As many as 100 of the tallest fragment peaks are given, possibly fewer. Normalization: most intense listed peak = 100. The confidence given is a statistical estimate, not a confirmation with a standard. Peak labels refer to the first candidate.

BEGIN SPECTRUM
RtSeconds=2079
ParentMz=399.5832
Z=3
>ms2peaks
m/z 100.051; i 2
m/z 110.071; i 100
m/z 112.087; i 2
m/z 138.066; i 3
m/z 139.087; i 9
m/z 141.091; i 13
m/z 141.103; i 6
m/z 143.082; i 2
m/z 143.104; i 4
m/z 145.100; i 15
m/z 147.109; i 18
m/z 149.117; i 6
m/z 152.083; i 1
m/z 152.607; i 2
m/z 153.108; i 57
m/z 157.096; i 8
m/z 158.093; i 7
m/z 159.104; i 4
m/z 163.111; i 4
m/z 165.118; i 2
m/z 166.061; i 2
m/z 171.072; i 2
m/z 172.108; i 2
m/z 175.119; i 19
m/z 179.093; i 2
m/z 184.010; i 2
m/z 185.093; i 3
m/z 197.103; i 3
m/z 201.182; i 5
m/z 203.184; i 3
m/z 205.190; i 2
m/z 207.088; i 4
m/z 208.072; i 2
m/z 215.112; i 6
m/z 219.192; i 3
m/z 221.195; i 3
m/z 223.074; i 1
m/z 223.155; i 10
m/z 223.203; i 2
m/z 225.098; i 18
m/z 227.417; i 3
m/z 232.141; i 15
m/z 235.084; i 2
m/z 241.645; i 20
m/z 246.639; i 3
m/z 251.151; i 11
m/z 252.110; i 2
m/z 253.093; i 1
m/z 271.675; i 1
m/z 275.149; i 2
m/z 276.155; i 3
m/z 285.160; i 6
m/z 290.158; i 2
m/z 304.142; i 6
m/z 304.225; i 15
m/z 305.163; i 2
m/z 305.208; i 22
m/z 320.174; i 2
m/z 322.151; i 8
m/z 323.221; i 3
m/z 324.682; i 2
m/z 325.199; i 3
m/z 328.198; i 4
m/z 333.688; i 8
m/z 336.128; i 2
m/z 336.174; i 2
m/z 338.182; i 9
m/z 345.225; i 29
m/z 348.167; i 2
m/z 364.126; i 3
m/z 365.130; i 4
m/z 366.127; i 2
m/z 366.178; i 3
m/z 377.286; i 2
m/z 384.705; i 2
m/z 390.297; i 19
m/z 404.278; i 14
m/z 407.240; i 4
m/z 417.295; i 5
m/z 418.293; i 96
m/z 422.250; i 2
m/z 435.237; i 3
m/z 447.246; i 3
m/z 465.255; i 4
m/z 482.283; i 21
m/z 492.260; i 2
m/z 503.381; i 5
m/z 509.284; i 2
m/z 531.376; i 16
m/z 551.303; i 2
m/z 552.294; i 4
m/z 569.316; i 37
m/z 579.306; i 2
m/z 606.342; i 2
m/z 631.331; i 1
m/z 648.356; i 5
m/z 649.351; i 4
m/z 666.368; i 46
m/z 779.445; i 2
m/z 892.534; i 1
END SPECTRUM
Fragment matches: y1 at 175.119, y2 at 232.141, y3 at 345.225, y4 at 482.283, y4++ at 241.645, y5 at 569.316, y5++ at 285.160, y6 at 666.368, y6++ at 333.688, y7 at 779.445, b1 at 418.293, b2 at 531.376, y1-NH3 at 158.093, y2-NH3 at 215.112, y3-NH3 at 328.198, y4-NH3 at 465.255, y5-H2O at 551.303, y5-NH3 at 552.294, y5-H2O++ at 276.155, y6-H2O at 648.356, y6-H2O++ at 324.682, a1 at 390.297, a2 at 503.381, int PS-CO at 157.096, int PS at 185.093, int SH-CO at 197.103, int SH-H2O at 207.088, int HL-CO at 223.155, int SH at 225.098, int HL at 251.151, int PSH-H2O at 304.142, int SHL-H2O at 320.174, int PSH at 322.151, int SHL at 338.182, int LPSH at 435.237, int PSHLG at 492.260, imm H at 110.071, imm R-NH3 at 112.087
Likeliest peptide: (+304.21)-LLPSHLGR (99%)
Elemental formula: C47[13C]7H93N16[15N]O13 | Calculated mass: 1195.7344 Da | Mass error: -5.5 ppm | Intensity explained: 65% | Backbone bonds with an ion: 7 of 7

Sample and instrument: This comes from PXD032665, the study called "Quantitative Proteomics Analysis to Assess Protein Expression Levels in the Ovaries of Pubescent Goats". Species: Capra hircus. Sample details: strain: Anhui white goat; material: ovary; itraq mix: prepubertal and pubertal ovaries. The protease here was trypsin. Mass spectrometer used: Q Exactive HF.